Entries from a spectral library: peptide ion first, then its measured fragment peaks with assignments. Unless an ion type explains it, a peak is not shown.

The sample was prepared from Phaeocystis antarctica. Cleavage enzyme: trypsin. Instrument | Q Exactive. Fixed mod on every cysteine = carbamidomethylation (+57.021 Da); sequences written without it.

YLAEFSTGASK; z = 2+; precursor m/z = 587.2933
84.045 108 Imm-E-H2O
84.081 393 Imm-K-NH3
86.097 971 Imm-L/I
102.055 69 Imm-E
120.081 266 Imm-F
129.102 497 y1-H2O
130.086 141 y1-NH3
136.076 999 Imm-Y
147.113 235 y1
157.134 113 internal LA-CO
159.076 57 internal TG
173.092 107 internal AE-CO
185.128 105 internal LA
201.086 83 internal AE
234.144 50 y2
249.160 566 a2
277.154 188 b2
362.203 72 y4
463.249 55 y5
550.287 79 y6
697.353 143 y7
826.392 70 y8
897.431 207 y9
Estimated confidence: very strong

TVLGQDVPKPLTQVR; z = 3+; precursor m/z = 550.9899
143.117 41 internal LG-CO
171.112 58 internal LG
173.128 999 a2
175.119 163 y1
183.113 36 b2-H2O
186.087 53 internal GQ
197.128 22 internal VP
201.123 311 b2
215.138 38 internal LT
226.154 217 internal PK
244.093 76 internal QD
299.172 45 internal LGQ
301.113 194 internal GQD
400.182 36 internal GQDV
414.197 162 internal LGQD
469.792 66 y8++
519.326 38 y9++
669.377 166 y12++
713.429 397 y6
725.921 215 y13++
841.523 68 y7
938.577 768 y8
1037.641 41 y9
1152.681 43 y10
Estimated confidence: very strong

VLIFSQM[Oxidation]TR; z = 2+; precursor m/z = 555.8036
84.045 83 Imm-Q-NH3
86.097 999 Imm-L/I
101.072 61 Imm-Q
120.081 375 Imm-F
158.093 35 y1-NH3
175.119 143 y1
185.165 269 a2
213.160 194 b2
574.295 65 y5-CH4SO
638.292 88 y5
721.362 105 y6-CH4SO
785.363 78 y6
834.448 83 y7-CH4SO
Estimated confidence: very strong

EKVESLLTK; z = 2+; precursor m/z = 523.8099
74.061 91 Imm-T
84.045 107 Imm-E-H2O
84.081 331 Imm-K-NH3
86.097 999 Imm-L/I
102.055 75 a1
129.102 880 y1-H2O
130.086 128 y1-NH3
147.113 195 y1
240.134 330 b2-H2O
248.160 179 y2
339.202 56 b3-H2O
514.805 63 p-H2O++
515.305 77 p-H2O++ isotope
561.361 64 y5
690.404 143 y6
789.472 143 y7
Estimated confidence: very strong